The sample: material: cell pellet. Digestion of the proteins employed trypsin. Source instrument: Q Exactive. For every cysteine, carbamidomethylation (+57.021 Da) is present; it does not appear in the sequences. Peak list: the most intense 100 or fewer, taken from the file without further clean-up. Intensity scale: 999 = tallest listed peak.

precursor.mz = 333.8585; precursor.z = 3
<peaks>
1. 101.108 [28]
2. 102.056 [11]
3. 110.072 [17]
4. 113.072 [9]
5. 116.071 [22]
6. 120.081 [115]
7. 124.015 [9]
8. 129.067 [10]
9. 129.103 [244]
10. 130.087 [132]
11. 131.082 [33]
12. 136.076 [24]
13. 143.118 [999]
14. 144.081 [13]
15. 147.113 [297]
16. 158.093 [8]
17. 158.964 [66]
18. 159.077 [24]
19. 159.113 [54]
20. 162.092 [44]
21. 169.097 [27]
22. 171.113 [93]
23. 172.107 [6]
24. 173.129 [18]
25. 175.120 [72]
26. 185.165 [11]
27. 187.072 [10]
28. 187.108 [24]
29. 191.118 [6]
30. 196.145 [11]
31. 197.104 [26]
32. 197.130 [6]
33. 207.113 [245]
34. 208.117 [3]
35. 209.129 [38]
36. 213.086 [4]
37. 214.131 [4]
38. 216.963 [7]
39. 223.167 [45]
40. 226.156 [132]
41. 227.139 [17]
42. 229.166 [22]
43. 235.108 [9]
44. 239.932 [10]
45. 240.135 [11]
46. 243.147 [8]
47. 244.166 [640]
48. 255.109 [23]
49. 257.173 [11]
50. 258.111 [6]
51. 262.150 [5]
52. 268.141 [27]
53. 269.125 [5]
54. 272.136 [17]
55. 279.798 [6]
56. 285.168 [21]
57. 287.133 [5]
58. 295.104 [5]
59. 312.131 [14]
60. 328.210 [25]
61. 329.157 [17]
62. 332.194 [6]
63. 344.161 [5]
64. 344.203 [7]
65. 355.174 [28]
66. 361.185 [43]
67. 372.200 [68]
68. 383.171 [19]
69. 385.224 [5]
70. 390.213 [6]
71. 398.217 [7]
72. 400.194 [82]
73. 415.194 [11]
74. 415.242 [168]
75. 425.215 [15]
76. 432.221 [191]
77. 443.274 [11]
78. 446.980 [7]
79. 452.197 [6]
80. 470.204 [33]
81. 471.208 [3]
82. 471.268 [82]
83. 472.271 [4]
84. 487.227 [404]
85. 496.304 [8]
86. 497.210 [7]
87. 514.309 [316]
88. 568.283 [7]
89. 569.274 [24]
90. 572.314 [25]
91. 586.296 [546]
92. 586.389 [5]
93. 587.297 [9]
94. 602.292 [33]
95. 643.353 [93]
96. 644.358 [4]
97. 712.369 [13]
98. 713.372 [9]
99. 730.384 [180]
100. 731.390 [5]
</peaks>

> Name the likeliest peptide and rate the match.
GIVSAGRDPK (99%)

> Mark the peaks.
143.118 is a2; 244.166 is y2; 147.113 is y1; 129.103 is y1-H2O; 730.384 is y7; 226.156 is y2-H2O; 130.087 is y1-NH3; 171.113 is b2; 643.353 is y6; 400.194 is int AGRD; 372.200 is int SAGR; 159.113 is int VS-CO; 131.082 is int SA-CO; 101.108 is K immonium; 169.097 is int VS-H2O; 572.314 is y5; 159.077 is int SA; 187.108 is int VS; 285.168 is int AGR; 329.157 is int GRD; 272.136 is int RD; 227.139 is y2-NH3; 712.369 is y7-H2O; 129.067 is int AG; 713.372 is y7-H2O M+1; 731.390 is y7 M+1; 644.358 is y6 M+1; 213.086 is int DP; 214.131 is int GR

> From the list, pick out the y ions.
y1, y2, y5, y6 and y7.